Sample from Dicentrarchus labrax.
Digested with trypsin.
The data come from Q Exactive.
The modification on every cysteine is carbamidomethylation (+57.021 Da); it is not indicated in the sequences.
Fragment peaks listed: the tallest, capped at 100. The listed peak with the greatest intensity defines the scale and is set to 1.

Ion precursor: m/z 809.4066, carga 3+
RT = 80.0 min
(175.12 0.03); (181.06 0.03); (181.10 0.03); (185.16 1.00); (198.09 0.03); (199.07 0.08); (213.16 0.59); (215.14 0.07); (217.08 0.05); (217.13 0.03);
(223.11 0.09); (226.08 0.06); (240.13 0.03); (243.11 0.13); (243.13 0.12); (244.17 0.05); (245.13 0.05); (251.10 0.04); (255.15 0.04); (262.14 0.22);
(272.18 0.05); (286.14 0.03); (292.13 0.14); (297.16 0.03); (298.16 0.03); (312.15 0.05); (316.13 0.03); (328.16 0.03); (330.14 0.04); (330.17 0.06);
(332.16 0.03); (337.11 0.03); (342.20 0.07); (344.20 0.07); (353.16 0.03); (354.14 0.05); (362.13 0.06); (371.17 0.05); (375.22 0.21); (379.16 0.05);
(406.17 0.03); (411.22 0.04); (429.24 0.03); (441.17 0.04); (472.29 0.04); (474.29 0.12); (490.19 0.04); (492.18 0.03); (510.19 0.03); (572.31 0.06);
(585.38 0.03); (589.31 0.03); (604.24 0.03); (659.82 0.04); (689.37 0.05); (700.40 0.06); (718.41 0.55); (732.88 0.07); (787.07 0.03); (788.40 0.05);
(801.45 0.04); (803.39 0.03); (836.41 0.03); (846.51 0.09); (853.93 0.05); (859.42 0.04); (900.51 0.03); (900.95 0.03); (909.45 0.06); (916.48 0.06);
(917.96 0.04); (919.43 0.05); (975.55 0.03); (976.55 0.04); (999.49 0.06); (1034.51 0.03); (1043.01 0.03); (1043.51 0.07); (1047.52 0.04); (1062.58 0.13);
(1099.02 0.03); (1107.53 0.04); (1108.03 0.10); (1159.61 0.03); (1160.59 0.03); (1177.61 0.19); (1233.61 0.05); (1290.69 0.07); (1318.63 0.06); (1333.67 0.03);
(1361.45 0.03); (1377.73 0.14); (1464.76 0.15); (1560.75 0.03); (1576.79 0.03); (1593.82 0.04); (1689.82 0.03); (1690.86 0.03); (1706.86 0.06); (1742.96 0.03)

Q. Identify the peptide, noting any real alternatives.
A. {"VLESYQNQSSLDSEKPFVLDK": 0.99}

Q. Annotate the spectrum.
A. 185.16 -> a2, 213.16 -> b2, 718.41 -> y6, 262.14 -> y2, 375.22 -> y3, 1177.61 -> y10, 1464.76 -> y13, 292.13 -> int. YQ, 1377.73 -> y12, 1062.58 -> y9, 243.11 -> int. QN, 243.13 -> int. LE, 474.29 -> y4, 1108.03 -> y19^2+ isotope, 846.51 -> y7, 223.11 -> int. SY-28, 199.07 -> int. ES-18, 732.88 -> y13^2+, 344.20 -> int. PFV, 342.20 -> b3, 1290.69 -> y11, 1043.51 -> y18^2+ isotope, 215.14 -> int. LE-28, 909.45 -> y16-17^2+, 572.31 -> int. PFVLD, 1706.86 -> y15, 700.40 -> y6-18, 330.17 -> int. LES, 999.49 -> y17^2+, 245.13 -> int. PF, 379.16 -> int. SYQ, 853.93 -> y15^2+, 788.40 -> y14-17^2+, 217.08 -> int. ES, 371.17 -> int. QNQ, 312.15 -> int. LES-18, 689.37 -> y12^2+, 1107.53 -> y19^2+, 917.96 -> y16^2+, 411.22 -> b4-18, 251.10 -> int. SY, 472.29 -> int. KPFV, 330.14 -> int. NQS, 976.55 -> y8 isotope, 1159.61 -> y10-18, 1689.82 -> y15-17, 975.55 -> y8, 217.13 -> int. PF-28, 1099.02 -> y19-17^2+, 1043.01 -> y18^2+, 1160.59 -> y10-17, 589.31 -> y10^2+, 406.17 -> int. YQN, 429.24 -> b4

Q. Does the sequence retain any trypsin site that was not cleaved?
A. None.

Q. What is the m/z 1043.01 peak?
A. The ion at m/z 1043.01 is y18^2+, corresponding to the last 18 residues (SYQNQSSLDSEKPFVLDK), charge 2+.

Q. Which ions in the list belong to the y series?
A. y2, y3, y4, y6, y7, y8, y9, y10, y11, y12, y13, y15, y16, y17, y18 and y19.